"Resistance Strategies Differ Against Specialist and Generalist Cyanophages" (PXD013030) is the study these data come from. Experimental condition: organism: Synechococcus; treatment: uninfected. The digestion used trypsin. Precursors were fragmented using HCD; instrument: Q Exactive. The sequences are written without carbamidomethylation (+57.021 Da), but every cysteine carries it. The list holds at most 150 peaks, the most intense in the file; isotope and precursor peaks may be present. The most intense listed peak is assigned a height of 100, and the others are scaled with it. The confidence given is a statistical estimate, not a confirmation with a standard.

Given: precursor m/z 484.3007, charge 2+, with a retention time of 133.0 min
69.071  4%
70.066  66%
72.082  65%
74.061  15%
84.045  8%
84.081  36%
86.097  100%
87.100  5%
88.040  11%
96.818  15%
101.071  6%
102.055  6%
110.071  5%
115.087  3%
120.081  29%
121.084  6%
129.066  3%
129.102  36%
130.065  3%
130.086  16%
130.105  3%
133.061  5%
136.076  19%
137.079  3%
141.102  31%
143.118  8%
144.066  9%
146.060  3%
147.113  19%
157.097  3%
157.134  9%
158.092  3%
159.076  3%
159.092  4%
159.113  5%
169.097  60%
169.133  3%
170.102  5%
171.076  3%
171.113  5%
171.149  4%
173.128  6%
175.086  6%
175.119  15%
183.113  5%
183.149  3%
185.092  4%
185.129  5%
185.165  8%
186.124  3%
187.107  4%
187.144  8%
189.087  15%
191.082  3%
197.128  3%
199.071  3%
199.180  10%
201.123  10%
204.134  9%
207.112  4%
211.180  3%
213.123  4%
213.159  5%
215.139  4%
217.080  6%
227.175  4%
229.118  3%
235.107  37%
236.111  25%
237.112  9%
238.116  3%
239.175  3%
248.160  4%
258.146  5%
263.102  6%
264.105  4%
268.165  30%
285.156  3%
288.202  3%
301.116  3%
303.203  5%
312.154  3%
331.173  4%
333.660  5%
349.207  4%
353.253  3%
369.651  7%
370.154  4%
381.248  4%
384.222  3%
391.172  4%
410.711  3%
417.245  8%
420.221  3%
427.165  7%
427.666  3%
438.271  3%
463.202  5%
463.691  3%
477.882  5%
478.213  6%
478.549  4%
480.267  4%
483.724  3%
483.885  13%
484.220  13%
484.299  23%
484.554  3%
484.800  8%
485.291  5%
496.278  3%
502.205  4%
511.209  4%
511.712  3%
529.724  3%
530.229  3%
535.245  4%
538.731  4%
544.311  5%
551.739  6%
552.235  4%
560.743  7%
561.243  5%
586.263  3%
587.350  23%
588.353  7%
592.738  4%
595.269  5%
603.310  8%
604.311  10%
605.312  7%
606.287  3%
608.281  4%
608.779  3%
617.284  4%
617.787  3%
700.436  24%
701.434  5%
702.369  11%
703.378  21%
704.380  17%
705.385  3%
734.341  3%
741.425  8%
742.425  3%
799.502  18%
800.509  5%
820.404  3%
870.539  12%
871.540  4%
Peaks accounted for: 147.113 y1+, 204.134 y2+, 303.203 y3+, 417.245 y4+, 587.350 y6+, 700.436 y7+, 799.502 y8+, 870.539 y9+, 169.097 b2+, 268.165 b3+, 381.248 b4+, 438.271 b5+, 129.102 y1-H2O+, 130.086 y1-NH3+, 186.124 y2-H2O+, 187.107 y2-NH3+, 141.102 a2+, 353.253 a4+, 484.299 precursor++, 143.118 int AV-CO, 157.097 int VG, 171.113 int AV, 185.165 int VL-CO, 213.159 int VL, 285.156 int GIN, 384.222 int GINV, 70.066 Imm-P, 72.082 Imm-V, 84.081 Imm-K-NH3, 86.097 Imm-L/I, 87.100 Imm-L/I M+1, 130.105 y1-H2O+ M+1, 170.102 b2+ M+1, 484.800 precursor++ M+1, 588.353 y6+ M+1, 701.434 y7+ M+1, 800.509 y8+ M+1, 871.540 y9+ M+1
Likeliest peptide: PAVLGINVGK - near certain, 99%
Calculated mass: 966.5862 Da; Share of listed intensity explained: 49%; Bond coverage: 9 of 9; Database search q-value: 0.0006; Order not shown by the fragments: none